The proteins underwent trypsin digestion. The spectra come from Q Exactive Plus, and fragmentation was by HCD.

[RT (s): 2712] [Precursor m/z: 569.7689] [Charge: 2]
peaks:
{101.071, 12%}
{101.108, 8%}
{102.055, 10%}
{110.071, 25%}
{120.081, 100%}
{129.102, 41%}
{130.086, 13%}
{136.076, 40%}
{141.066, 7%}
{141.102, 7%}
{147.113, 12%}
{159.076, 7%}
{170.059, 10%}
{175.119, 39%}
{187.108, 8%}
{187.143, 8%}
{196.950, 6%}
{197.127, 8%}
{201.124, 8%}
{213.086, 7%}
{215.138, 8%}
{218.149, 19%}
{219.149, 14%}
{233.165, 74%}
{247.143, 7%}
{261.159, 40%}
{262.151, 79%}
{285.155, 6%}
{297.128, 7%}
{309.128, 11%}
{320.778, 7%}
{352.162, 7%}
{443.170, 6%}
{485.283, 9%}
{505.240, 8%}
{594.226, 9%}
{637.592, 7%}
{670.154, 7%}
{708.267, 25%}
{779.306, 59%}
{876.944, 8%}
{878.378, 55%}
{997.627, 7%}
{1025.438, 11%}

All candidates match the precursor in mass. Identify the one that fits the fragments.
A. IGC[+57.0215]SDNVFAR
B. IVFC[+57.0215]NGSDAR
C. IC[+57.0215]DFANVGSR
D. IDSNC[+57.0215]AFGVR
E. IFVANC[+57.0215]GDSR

Option E, IFVANC[+57.0215]GDSR. Ion types: b and y; matched: 2 for A, 4 for B, 3 for C, 2 for D and 8 for E.

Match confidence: 0.99
Marked peaks: y1 at 175.119; y2 at 262.151; y5 at 594.226; y6 at 708.267; y7 at 779.306; y8 at 878.378; y9 at 1025.438; b2 at 261.159; a2 at 233.165; int FV-28 at 219.149; int FV at 247.143; int VAN at 285.155; immonium F at 120.081